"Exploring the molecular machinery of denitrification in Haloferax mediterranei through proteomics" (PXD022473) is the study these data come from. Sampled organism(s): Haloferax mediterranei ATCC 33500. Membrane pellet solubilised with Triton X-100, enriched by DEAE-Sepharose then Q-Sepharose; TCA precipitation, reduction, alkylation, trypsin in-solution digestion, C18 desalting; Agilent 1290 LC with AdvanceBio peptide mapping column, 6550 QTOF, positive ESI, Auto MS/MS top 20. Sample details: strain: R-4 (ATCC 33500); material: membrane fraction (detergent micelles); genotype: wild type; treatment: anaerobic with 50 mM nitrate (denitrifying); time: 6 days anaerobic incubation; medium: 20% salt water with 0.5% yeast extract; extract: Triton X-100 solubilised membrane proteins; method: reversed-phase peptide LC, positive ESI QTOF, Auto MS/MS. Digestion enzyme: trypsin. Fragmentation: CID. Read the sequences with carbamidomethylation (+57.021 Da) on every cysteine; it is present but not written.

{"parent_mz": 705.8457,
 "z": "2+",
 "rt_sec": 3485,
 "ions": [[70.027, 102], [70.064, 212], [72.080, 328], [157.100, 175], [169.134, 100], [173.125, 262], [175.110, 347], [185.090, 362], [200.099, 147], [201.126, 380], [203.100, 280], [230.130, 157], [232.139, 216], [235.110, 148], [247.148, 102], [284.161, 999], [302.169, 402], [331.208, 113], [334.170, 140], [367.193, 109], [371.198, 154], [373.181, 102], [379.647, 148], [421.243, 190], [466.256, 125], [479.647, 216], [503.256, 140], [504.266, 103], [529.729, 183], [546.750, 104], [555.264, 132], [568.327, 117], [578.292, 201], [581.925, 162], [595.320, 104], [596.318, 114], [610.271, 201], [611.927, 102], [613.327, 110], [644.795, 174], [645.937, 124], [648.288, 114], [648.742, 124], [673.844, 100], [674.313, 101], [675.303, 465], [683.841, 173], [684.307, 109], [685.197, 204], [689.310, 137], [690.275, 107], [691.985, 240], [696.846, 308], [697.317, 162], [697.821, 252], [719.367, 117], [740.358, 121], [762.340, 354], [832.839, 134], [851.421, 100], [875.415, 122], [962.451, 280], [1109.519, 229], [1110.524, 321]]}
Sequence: TTVFSLSGDGDVGR (prob. 0.99)
Precursor error: -1.3 ppm | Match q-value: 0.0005 | Protein: Enolase (HFX_2343, I3R720) | Organism: Haloferax mediterranei | Measured neutral mass: 1409.677 Da | Order not fixed by the main ion series: G8-D9, G10-D11, G13-R14
Matched peaks:
232.139,y2
331.208,y3
503.256,y5
675.303,y7
762.340,y8
875.415,y9
962.451,y10
1109.519,y11
555.264,y11^2
203.100,b2
302.169,b3
546.750,y11-NH3^2
185.090,b2-H2O
284.161,b3-H2O
175.110,a2
696.846,prec-H2O^2
72.080,imm V